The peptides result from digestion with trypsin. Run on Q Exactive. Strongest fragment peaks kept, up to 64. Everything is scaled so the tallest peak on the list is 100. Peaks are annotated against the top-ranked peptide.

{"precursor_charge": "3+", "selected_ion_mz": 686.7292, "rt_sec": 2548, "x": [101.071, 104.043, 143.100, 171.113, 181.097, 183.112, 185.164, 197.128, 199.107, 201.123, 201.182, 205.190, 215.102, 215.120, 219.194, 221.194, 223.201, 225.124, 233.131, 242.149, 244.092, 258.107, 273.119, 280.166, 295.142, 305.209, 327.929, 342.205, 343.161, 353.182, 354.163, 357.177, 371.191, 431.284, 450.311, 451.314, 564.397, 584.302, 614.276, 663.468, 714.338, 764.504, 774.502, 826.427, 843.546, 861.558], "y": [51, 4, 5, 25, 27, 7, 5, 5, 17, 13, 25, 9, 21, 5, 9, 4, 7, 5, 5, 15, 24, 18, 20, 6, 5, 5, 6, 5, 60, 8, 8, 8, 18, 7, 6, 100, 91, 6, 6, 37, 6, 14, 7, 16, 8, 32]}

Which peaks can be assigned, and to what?
451.314 = y1 | 564.397 = y2 | 663.468 = y3 | 764.504 = y4 | 861.558 = y5 | 431.284 = y5++ | 215.102 = b2 | 343.161 = b3 | 584.302 = b5 | 826.427 = b7 | 843.546 = y5-H2O | 171.113 = int PT-CO | 181.097 = int PT-H2O | 183.112 = int VT-H2O | 199.107 = int PT | 201.123 = int VT | 242.149 = int QI | 244.092 = int DQ | 258.107 = int QE | 273.119 = int TGN | 353.182 = int IQE-H2O | 357.177 = int DQI | 371.191 = int IQE | 101.071 = Imm-Q | 305.209 = tag ion

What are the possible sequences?
VDQIQEIVTGNPTVIK[+304.2054]
Reliability: firm, 99%